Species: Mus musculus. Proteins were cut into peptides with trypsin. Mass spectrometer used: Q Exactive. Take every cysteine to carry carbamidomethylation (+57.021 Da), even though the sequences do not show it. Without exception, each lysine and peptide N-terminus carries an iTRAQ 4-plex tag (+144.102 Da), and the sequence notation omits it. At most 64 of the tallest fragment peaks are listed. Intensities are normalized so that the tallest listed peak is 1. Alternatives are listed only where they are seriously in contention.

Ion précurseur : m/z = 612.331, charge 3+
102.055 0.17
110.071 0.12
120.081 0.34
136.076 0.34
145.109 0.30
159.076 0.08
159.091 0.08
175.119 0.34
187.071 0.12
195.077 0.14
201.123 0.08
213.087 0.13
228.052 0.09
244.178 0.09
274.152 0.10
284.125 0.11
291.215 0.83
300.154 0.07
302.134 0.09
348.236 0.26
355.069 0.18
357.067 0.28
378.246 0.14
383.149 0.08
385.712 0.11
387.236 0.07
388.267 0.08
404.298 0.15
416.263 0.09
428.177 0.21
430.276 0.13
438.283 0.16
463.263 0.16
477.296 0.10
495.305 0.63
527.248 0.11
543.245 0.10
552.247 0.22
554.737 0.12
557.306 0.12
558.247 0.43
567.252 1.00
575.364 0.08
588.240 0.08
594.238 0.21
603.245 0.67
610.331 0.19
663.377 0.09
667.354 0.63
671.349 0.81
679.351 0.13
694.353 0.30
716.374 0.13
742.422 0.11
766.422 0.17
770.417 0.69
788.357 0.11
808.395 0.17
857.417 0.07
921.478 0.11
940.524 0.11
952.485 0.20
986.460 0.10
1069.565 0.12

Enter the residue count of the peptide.
15 residues.

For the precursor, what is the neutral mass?
Taking the proton mass 1.00728 off the m/z and then multiplying by 3 gives 1833.971 Da.

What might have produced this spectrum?
VPSENVLGEVGDGFK, probability 99%

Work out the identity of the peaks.
| m/z | ion |
|---|---|
| 102.055 | imm(E) |
| 120.081 | imm(F) |
| 145.109 | cleaved tag |
| 244.178 | b1 |
| 291.215 | y1 |
| 300.154 | internal LGE |
| 428.177 | internal PSEN |
| 438.283 | y2 |
| 477.296 | y3-H2O |
| 495.305 | y3 |
| 527.248 | internal PSENV |
| 557.306 | b4 |
| 610.331 | y4 |
| 667.354 | y5 |
| 671.349 | b5 |
| 742.422 | a6 |
| 766.422 | y6 |
| 770.417 | b6 |
| 940.524 | b8 |
| 952.485 | y8 |
| 1069.565 | b9 |

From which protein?
Very long-chain specific acyl-CoA dehydrogenase, mitochondrial (Acadvl, P50544), residues 318 to 332.